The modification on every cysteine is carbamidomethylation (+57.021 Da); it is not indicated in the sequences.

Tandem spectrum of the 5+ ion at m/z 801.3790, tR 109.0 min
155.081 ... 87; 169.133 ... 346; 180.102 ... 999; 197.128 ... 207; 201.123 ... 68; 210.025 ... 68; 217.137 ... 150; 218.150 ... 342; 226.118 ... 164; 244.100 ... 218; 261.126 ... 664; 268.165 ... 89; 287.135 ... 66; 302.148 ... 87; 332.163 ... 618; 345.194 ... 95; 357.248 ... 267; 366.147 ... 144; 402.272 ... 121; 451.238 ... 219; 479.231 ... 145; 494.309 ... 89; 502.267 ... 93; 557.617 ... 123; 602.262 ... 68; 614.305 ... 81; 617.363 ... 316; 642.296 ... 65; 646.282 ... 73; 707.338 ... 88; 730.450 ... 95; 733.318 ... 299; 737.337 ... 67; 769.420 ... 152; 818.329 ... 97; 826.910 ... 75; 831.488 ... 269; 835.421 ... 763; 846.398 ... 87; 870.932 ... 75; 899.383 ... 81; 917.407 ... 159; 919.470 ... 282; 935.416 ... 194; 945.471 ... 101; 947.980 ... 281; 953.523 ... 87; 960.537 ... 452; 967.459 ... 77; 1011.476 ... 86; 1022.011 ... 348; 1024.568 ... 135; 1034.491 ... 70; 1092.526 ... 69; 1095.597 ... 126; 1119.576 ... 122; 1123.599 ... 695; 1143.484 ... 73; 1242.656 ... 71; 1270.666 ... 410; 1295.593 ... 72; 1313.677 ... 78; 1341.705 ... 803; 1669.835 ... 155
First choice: TTGCSLSEVVNMDAEGNPVFGPAPGSDAFAAAMEKHPLK [probable, 90%]
Formula: C172H268N46O58S3
Monoisotopic mass: 4001.8598 Da
Precursor mass error: -0.3 ppm
Intensity explained: 26%
Backbone bonds with an ion: 13 of 38
Measured neutral mass: 4001.859 Da
Order not shown by the fragments: T1-V9, N11-N17, P18-F20, P24-A28, A32-K35, P37-K39
Labelled peaks: 226.12 = internal GPA, 302.15 = internal FGP, 357.25 = y3, 494.31 = y4, 602.26 = b6-18, 818.33 = b8-18, 826.91 = y16-17^2+, 835.42 = y16^2+, 870.93 = y17^2+, 917.41 = b9-18, 919.47 = y18^2+, 935.42 = b9, 947.98 = y19^2+, 953.52 = y8, 1024.57 = y9, 1034.49 = b10, 1095.60 = y10, 1119.58 = y22^2+, 1242.66 = y11, 1669.84 = y16
Apparently also in the isolation window: LM(ox)AFYETISQAIKA, charge 2, m/z 801.42; its peaks: 218.15 = y2, 261.13 = b2, 332.16 = b3, 402.27 = y4, 479.23 = b4, 617.36 = y6, 642.30 = b5, 730.45 = y7, 960.54 = y9, 1123.60 = y10, 1270.67 = y11, 1341.71 = y12

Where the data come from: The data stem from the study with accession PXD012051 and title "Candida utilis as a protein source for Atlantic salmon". Sample species: Salmo salar. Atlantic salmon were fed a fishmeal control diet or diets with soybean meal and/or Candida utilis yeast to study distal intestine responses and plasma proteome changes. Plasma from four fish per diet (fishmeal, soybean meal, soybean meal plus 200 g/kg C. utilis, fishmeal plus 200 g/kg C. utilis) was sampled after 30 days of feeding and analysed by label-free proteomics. Conditions of this sample: material: blood plasma. Enzymatic digestion was performed using trypsin. MS used: Q Exactive.